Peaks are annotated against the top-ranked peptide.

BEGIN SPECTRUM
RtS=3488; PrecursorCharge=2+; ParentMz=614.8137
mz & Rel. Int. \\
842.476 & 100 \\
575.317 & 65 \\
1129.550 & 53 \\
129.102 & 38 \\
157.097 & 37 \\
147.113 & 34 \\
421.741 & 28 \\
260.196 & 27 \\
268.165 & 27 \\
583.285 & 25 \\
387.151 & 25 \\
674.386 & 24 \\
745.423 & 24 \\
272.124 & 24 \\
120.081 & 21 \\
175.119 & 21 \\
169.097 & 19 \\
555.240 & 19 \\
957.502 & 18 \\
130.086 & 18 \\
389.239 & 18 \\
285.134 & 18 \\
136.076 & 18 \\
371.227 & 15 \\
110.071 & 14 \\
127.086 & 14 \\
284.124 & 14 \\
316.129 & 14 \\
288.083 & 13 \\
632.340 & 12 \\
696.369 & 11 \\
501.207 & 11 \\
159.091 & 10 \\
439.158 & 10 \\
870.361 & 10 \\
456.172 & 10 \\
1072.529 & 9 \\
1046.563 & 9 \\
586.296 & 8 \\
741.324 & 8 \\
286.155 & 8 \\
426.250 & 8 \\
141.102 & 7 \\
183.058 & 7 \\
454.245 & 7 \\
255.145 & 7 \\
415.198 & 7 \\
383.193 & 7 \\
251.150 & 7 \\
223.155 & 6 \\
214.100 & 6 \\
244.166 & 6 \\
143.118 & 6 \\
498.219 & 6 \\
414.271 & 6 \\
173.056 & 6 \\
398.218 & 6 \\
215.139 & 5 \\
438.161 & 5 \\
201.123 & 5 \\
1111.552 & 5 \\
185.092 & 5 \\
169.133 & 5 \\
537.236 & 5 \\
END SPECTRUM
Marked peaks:
147.113 y1
260.196 y2
389.239 y3
575.317 y4
674.386 y5
745.423 y6
842.476 y7
421.741 y7^2
957.502 y8
1072.529 y9
1129.550 y10
157.097 b2
272.124 b3
387.151 b4
555.240 b6
130.086 y1-17
371.227 y3-18
129.102 a2
141.102 internal-PA-28
169.097 internal-PA
173.056 internal-GD
268.165 internal-PAV
284.124 internal-DPA
286.155 internal-VW
288.083 internal-GDD
316.129 internal-WQ[Deamidated]
383.193 internal-DPAV
415.198 internal-VWQ[Deamidated]
454.245 internal-PAVW
583.285 internal-PAVWQ[Deamidated]
696.369 internal-PAVWQ[Deamidated]L
159.091 imm(W)
Best candidate: VGDDPAVWQ[Deamidated]LK (prob. 99%)
Elemental formula: C56H85N13O18 | Calculated mass: 1227.6136 Da | Explained intensity: 72% | Bonds covered: 10 of 10 | Species: Homo sapiens | Neutral mass: 1227.613 Da | Order not shown by the fragments: none

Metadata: Material from Homo sapiens was analysed. Sample conditions: clinical group: histologically normal; time: adult; material: platelets; extract: SDS-PAGE gel protein fractionation; method: gel fractionation, LTQ Orbitrap Elite; fraction: 11. Protease: trypsin. Fragmentation: HCD.